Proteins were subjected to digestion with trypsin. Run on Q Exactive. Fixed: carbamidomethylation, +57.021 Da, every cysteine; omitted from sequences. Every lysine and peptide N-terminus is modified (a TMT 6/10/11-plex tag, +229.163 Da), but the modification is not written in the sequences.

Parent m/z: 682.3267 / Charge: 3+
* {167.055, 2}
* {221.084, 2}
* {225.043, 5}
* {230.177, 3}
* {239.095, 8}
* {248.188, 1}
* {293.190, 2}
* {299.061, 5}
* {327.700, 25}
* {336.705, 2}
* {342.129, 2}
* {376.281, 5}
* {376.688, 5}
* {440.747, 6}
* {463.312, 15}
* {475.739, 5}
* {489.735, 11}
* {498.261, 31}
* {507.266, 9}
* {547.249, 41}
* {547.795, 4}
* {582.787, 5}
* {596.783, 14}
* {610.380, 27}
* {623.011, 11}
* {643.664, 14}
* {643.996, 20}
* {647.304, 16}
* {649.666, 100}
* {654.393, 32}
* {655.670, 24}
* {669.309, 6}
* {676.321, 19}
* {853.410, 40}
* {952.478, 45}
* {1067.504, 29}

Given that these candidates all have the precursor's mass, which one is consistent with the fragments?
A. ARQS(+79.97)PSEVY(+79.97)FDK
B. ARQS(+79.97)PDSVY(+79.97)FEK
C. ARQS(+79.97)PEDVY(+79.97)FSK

Chosen: C (ARQS(+79.97)PEDVY(+79.97)FSK). Match counts for b and y ions: 5 for A, 4 for B and 12 for C.

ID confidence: 0.99
Fragment assignments: [(293.190, "b3++"), (327.700, "b4-H3PO4++"), (342.129, "int(PED)"), (376.281, "y1+"), (376.688, "b4++"), (440.747, "b6-H3PO4++"), (463.312, "y2+"), (489.735, "b6++"), (498.261, "b7-H3PO4++"), (547.249, "b7++"), (547.795, "b8-H3PO4++"), (596.783, "b8++"), (610.380, "y3+"), (647.304, "y8++"), (649.666, "parent-H3PO4+++"), (654.393, "b4-H3PO4+"), (669.309, "b9-H3PO4++"), (676.321, "parent-H2O+++"), (853.410, "y4+"), (952.478, "y5+"), (1067.504, "y6+")]